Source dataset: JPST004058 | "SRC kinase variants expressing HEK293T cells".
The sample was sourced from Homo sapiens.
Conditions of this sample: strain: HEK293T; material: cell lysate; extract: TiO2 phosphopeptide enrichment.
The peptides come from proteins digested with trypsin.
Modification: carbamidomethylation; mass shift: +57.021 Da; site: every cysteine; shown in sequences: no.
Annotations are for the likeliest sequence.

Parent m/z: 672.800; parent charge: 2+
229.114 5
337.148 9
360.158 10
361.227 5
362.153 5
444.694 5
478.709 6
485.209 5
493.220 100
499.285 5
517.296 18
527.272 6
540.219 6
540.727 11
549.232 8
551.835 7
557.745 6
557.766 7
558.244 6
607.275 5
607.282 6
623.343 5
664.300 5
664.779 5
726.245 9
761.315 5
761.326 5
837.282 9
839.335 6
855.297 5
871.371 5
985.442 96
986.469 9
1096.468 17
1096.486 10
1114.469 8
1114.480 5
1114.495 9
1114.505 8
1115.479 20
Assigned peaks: {"y4+": 517.296, "y6++": 444.694, "y7+": 985.442, "y7++": 493.220, "y8+": 1114.480, "y8++": 557.745, "y9++": 607.282, "b3+": 360.158, "y4-H2O+": 499.285, "y6-NH3+": 871.371, "y8-H2O+": 1096.468, "y8-NH3++": 549.232, "internal PQY(ph)QE": 726.245, "internal PQY(ph)QEL": 839.335, "y8++ isotope": 558.244}
Top hit: MVEPQY(ph)QELK (prob. 0.99)
Theoretical neutral mass: 1343.5833 Da | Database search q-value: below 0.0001 | Precursor neutral mass: 1343.585 Da | Residues the ladder does not order: Q5-Y6, Q7-K10